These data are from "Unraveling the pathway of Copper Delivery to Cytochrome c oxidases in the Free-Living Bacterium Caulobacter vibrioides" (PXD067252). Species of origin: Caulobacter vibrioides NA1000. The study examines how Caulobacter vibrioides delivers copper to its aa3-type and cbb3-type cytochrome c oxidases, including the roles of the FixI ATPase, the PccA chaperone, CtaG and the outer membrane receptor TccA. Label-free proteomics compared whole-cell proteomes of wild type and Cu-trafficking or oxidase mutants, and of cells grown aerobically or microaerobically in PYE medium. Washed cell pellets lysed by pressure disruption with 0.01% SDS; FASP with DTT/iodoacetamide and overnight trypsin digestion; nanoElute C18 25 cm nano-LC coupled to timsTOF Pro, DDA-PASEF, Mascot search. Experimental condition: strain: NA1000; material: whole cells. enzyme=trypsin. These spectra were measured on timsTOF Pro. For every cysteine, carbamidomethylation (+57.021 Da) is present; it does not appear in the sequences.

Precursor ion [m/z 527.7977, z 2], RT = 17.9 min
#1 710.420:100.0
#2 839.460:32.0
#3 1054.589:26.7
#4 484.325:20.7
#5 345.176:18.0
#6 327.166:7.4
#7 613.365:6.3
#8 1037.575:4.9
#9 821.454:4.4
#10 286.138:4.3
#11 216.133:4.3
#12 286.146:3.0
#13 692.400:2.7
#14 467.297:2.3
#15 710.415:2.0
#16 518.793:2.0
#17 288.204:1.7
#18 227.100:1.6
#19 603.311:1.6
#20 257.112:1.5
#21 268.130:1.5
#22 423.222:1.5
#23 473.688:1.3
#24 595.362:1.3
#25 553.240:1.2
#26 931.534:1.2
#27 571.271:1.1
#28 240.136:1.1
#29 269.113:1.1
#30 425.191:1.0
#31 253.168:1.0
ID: SKEPEPVIR
Chance of being right: 0.99
Formula: C46H79N13O15
Monoisotopic mass: 1053.5819 Da
Precursor mass error: -1.0 ppm
Explained intensity: 91%
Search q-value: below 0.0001
Source protein: histidine kinase (cenK, A0A0H3C509)
Location: 324-332
Taxon: Caulobacter vibrioides
Measured neutral mass: 1053.581 Da
Order taken from the database: S1-K2, P6-V7, I8-R9
Fragment annotation: 216.133 -> b(2), 227.100 -> internal-EP, 286.138 -> b(5) 2+, 288.204 -> y(2), 327.166 -> b(3)-H2O, 345.176 -> b(3), 423.222 -> internal-PEPV, 467.297 -> y(4)-NH3, 484.325 -> y(4), 518.793 -> p-H2O 2+, 571.271 -> b(5), 595.362 -> y(5)-H2O, 613.365 -> y(5), 692.400 -> y(6)-H2O, 710.420 -> y(6), 821.454 -> y(7)-H2O, 839.460 -> y(7), 1054.589 -> p